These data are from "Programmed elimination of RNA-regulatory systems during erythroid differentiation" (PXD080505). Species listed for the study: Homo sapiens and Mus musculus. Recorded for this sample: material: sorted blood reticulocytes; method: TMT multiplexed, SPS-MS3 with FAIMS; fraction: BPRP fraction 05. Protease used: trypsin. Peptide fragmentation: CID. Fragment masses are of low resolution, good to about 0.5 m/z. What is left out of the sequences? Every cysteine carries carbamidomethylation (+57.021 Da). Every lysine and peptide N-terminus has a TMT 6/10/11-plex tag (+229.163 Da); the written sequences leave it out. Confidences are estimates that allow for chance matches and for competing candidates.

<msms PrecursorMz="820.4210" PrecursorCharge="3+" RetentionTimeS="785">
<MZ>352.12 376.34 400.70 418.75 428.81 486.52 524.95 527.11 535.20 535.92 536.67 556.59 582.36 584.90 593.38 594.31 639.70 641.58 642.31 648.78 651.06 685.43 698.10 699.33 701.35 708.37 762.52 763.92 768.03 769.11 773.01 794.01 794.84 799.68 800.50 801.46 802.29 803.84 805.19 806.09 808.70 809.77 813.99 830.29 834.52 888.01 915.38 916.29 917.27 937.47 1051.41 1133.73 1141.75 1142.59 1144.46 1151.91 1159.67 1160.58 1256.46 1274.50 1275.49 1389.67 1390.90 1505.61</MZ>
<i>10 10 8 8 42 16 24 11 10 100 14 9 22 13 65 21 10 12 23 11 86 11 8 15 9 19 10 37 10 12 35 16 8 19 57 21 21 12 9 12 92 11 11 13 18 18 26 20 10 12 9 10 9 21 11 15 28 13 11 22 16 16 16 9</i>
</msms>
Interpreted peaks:
376.34 y1+
834.52 y3+
535.92 y5++
593.38 y6++
651.06 y7++
708.37 y8++
773.01 y9++
830.29 y10++
888.01 y11++
685.43 b4+
800.50 b5+
400.70 b5++
915.38 b6+
1274.50 b9+
1389.67 b10+
699.33 y8-H2O++
763.92 y9-H2O++
1256.46 b9-H2O+
801.46 b5+ isotope
1275.49 b9+ isotope
Peptide: RVAEDDEDDDVDTKK with a sodium ion in place of a proton (+21.982 Da); the site is not settled 90%
Neutral mass: 2458.241 Da